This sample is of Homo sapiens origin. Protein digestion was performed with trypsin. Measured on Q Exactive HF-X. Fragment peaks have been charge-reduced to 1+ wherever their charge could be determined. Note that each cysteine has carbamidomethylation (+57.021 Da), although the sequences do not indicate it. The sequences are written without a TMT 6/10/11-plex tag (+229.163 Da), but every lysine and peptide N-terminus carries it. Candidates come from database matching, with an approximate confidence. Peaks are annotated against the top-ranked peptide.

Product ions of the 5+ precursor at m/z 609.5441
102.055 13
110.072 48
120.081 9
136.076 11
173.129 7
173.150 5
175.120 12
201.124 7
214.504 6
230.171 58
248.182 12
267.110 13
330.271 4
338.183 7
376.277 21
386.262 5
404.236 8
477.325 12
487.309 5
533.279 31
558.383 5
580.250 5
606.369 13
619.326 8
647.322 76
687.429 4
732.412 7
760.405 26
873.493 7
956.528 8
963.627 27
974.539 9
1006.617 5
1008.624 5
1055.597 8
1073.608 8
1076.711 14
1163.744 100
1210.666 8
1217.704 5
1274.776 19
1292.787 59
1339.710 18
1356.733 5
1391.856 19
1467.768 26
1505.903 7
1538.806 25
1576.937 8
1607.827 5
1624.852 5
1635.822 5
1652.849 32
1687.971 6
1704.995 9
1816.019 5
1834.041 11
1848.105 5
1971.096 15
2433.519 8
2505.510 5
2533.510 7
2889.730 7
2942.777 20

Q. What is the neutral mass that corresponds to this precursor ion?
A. Result 3042.684 Da; calc: (m/z − 1.00728) × 5.

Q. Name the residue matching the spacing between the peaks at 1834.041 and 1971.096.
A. gap=137.055; residue=histidine (H); residue mass=137.059

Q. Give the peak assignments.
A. 376.277 y(1)+, 477.325 y(2)+, 606.369 y(3)+, 963.627 y(4)+, 1076.711 y(5)+, 1163.744 y(6)+, 1292.787 y(7)+, 1391.856 y(8)+, 1505.903 y(9)+, 1576.937 y(10)+, 1704.995 y(11)+, 1834.041 y(12)+, 1971.096 y(13)+, 404.236 b(2)+, 533.279 b(3)+, 647.322 b(4)+, 760.405 b(5)+, 873.493 b(6)+, 974.539 b(7)+, 1073.608 b(8)+, 1210.666 b(9)+, 1339.710 b(10)+, 1467.768 b(11)+, 1538.806 b(12)+, 1652.849 b(13)+, 1274.776 y(7)-H2O+, 687.429 y(8)-H2O++, 1687.971 y(11)-NH3+, 1816.019 y(12)-H2O+, 956.528 b(7)-H2O+, 1055.597 b(8)-H2O+, 1635.822 b(13)-NH3+, 619.326 a(4)+, 732.412 a(5)+, 1624.852 a(13)+, 173.129 internal-TV-CO, 201.124 internal-TV, 267.110 internal-HE, 338.183 internal-TVH, 487.309 internal-KE, 558.383 internal-SLK, 102.055 Imm-E, 110.072 Imm-H, 230.171 intact tag

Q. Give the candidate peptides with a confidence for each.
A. SSENILTVHEQANVESLKETK
Estimated confidence: 99%

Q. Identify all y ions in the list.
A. y1, y2, y3, y4, y5, y6, y7, y8, y9, y10, y11, y12 and y13.

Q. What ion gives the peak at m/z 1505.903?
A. That peak, m/z 1505.903, is y(9)+: the last 9 residues (NVESLKETK), charge 1+.

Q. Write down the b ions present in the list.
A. b2, b3, b4, b5, b6, b7, b8, b9, b10, b11, b12 and b13.

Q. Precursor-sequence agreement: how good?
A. Taking 609.5434 as the calculated m/z, the error equals +1.2 ppm.